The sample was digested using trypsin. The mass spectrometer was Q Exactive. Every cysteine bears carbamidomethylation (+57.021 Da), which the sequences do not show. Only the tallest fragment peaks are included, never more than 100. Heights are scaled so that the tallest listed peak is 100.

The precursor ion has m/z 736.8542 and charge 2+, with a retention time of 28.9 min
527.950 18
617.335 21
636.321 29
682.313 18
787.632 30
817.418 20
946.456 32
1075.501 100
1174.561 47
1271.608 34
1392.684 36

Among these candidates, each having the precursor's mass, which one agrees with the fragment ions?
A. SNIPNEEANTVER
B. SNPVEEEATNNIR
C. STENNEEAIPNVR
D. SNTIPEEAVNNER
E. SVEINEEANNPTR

B (SNPVEEEATNNIR). Looking at matched b and y ions, we get 2 for A, 7 for B, 0 for C, 2 for D and 0 for E.

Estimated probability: 0.99
Marked peaks: {"y5": 617.335, "y7": 817.418, "y8": 946.456, "y9": 1075.501, "y10": 1174.561, "y11": 1271.608, "y11++": 636.321}